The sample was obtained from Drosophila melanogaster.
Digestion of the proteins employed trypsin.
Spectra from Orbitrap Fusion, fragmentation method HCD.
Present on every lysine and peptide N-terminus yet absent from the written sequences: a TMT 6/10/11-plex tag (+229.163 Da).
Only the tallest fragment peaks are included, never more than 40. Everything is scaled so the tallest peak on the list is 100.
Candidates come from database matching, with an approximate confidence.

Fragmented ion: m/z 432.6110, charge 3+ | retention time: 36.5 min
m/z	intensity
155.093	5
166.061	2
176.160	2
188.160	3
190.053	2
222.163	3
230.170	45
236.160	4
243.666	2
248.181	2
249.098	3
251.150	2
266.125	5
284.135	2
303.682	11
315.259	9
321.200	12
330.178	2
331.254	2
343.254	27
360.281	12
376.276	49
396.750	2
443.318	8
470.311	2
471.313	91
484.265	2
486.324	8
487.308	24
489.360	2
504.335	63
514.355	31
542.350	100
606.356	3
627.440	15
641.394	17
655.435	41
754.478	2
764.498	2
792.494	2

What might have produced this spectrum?
1) LQALHQK 0.99

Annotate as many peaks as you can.
230.170 intact tag | 251.150 internal LH | 266.125 internal HQ | 315.259 a1 | 321.200 y3^2 | 343.254 b1 | 376.276 y1 | 396.750 b5^2 | 443.318 a2 | 471.313 b2 | 486.324 y2-H2O | 487.308 y2-NH3 | 504.335 y2 | 514.355 a3 | 542.350 b3 | 627.440 a4 | 641.394 y3 | 655.435 b4 | 754.478 y4 | 764.498 a5 | 792.494 b5

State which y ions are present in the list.
y1, y2, y3 and y4.

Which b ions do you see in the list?
b1, b2, b3, b4 and b5.

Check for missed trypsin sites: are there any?
None present.

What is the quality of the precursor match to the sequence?
The mass error is -1.2 ppm, as the calculated m/z is 432.6115.